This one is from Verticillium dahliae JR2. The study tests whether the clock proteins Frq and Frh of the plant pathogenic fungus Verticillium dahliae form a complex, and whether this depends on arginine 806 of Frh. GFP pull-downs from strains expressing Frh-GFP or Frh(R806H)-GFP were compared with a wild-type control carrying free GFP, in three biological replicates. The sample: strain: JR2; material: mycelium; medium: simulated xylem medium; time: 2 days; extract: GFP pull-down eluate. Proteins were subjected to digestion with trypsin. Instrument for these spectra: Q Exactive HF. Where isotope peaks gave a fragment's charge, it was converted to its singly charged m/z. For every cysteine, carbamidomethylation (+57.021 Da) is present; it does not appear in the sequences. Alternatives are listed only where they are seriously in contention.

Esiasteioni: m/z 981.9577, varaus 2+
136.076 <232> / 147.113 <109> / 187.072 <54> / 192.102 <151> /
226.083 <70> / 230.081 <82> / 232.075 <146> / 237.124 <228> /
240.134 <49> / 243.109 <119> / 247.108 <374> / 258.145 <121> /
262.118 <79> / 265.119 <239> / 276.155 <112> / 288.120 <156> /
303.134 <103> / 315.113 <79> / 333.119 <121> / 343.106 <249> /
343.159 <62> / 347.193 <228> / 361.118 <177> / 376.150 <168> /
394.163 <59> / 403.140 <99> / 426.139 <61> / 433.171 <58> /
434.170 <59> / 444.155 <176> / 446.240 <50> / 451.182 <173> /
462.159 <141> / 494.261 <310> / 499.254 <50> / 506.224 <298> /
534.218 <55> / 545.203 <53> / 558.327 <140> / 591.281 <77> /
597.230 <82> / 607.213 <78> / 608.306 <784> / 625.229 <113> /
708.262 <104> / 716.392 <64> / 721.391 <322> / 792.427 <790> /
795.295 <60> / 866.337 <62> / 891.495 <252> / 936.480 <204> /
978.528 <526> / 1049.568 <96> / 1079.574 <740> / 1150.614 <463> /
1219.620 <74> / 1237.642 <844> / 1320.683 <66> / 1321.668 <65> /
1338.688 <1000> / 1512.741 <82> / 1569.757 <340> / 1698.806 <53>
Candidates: not identified
Observed mass: 1961.901 Da